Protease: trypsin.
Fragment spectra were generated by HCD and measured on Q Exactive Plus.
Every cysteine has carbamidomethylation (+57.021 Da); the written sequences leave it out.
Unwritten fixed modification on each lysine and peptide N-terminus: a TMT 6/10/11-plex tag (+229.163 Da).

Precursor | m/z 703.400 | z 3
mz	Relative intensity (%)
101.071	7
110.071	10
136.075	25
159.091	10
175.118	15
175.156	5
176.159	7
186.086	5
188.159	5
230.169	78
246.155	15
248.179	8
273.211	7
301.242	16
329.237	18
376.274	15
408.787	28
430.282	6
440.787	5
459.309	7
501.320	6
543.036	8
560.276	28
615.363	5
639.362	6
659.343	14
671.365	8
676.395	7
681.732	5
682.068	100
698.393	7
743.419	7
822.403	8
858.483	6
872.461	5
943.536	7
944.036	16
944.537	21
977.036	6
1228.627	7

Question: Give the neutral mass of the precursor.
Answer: The m/z less the proton mass (1.00728), all multiplied by 3, is 2107.178 Da.

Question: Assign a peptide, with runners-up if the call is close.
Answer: VTANQEQIDKM[Oxidation]K - confident, 99%

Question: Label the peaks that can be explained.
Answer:
376.274: y1
440.787: y3^2
329.237: b1
430.282: b2
501.320: b3
615.363: b4
743.419: b5
872.461: b6
1228.627: b9
459.309: y2-CH4SO
408.787: y3-CH4SO^2
301.242: a1
682.068: precursor-CH4SO^3
101.071: imm Q
230.169: intact tag

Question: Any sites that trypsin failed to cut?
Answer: Number missed: 1, directly after K10.

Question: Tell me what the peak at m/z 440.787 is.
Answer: At m/z 440.787: y3^2, corresponding to the last 3 residues (KMK), charge 2+.